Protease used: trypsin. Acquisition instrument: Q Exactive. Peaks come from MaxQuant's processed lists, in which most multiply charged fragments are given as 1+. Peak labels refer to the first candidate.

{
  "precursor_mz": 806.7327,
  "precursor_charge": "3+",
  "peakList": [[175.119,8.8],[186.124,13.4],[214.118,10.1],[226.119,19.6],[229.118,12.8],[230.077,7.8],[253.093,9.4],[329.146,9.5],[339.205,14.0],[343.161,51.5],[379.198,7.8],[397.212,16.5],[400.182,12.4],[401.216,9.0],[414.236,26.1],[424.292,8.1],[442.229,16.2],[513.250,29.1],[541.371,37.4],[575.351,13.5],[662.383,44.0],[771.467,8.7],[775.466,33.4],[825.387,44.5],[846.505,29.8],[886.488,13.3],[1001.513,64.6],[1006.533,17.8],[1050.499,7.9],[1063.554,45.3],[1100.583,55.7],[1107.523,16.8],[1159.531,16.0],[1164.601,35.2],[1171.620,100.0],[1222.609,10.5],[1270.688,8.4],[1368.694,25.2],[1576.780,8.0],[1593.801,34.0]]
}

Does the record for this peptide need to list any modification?
Yes, it carries carbamidomethylation on C14.

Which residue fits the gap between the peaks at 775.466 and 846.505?
Gap 71.039: alanine (A), residue mass 71.037.

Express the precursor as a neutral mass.
2417.176 Da, which is the difference m/z − 1.00728 multiplied by 3.

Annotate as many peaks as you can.
175.119 = y1+ +R, 575.351 = y5+, 662.383 = y6+ +S, 775.466 = y7+ +L, 846.505 = y8+ +A, 1006.533 = y9+ +C[Carbamidomethyl], 1063.554 = y10+ +G, 1164.601 = y11+ +T, 1368.694 = y13+ +GF, 1593.801 = y15+ +PQ, 513.250 = b4+, 825.387 = b7+ +PSQ, 1050.499 = b9+ +PQ, 1107.523 = b10+ +G, 1576.780 = y15-NH3+, 226.119 = int(QP), 253.093 = int(HD)

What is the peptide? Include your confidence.
FLHDPSQPQGFTGC[Carbamidomethyl]ALSSTIVR
Assignment confidence: secure

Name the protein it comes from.
Methanethiol oxidase (NEMVEDRAFT_v1g105540, A7S5L3), residues 249 to 270.

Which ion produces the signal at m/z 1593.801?
The ion y15+ accounts for m/z 1593.801: the last 15 residues (PQGFTGCALSSTIVR), charge 1+.

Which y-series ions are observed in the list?
y1, y5, y6, y7, y8, y9, y10, y11, y13 and y15.

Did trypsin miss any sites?
None were missed.